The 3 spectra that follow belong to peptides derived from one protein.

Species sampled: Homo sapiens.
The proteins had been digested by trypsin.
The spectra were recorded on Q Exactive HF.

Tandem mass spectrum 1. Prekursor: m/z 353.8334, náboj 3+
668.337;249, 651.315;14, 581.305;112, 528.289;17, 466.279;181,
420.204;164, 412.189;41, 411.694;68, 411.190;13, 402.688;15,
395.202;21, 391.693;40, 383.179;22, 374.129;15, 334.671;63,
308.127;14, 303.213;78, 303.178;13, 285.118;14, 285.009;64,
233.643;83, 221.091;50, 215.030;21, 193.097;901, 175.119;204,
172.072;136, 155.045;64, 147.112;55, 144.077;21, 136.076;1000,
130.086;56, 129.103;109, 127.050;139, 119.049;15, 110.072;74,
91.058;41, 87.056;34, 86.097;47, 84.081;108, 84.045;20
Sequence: GYGNSDYKR
P(correct): 0.99
Fragment matches:
mz,ion
84.081,imm. K-NH3
87.056,imm. N
136.076,imm. Y
144.077,int. GN-CO
172.072,int. GN
175.119,y1
193.097,a2
221.091,b2
233.643,y3²⁺
303.213,y2
334.671,y5²⁺
374.129,int. GNSD
383.179,y6-NH3²⁺
391.693,y6²⁺
411.694,y7-NH3²⁺
420.204,y7²⁺
466.279,y3
581.305,y4
651.315,y5-NH3
668.337,y5

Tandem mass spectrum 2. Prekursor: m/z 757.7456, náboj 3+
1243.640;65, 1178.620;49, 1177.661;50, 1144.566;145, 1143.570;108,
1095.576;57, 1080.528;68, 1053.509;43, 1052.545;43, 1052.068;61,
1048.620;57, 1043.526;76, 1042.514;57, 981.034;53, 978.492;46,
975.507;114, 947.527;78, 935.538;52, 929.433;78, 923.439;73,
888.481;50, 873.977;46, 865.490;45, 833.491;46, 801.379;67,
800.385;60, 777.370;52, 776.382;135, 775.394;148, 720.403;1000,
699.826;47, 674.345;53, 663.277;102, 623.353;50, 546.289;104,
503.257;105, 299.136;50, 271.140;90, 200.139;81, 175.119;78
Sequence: AKVFKDVFLEM(+15.99)NIPYSVVR
P(correct): 0.99
Fragment matches:
mz,ion
175.119,y1
200.139,b2
546.289,int. PYSVV
623.353,y5
720.403,y6
833.491,y7
935.538,b8
947.527,y8
978.492,y16-NH3²⁺
1048.620,b9
1177.661,b10

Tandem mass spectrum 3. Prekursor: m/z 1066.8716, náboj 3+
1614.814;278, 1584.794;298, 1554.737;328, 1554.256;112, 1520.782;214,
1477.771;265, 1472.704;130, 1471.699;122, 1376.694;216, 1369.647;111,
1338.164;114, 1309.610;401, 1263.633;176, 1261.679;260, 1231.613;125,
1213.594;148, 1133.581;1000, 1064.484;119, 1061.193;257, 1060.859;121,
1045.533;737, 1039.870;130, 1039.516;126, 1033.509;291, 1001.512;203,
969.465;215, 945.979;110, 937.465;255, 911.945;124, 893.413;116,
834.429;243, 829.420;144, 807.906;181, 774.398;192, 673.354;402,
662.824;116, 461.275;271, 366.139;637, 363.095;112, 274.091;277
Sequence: RM(+15.99)PITYDNGFLFIHTDKPVYTPDQSVK
P(correct): 0.99
Fragment matches:
mz,ion
461.275,y4
662.824,b11²⁺
673.354,y6
774.398,y7
807.906,y14²⁺
829.420,b7-CH4SO
893.413,b7
911.945,b15²⁺
937.465,y8
969.465,b16²⁺
1033.509,b17²⁺
1045.533,parent-CH4SO³⁺
1060.859,parent-H2O³⁺
1061.193,parent-NH3³⁺
1064.484,b9
1133.581,y10
1261.679,y11
1263.633,b21²⁺
1369.647,b23²⁺
1376.694,y12
1471.699,b12
1472.704,b12 iso1
1477.771,y13
1520.782,b13-CH4SO
1584.794,b13
1614.814,y14

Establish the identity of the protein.
Complement C5 (C5, P01031).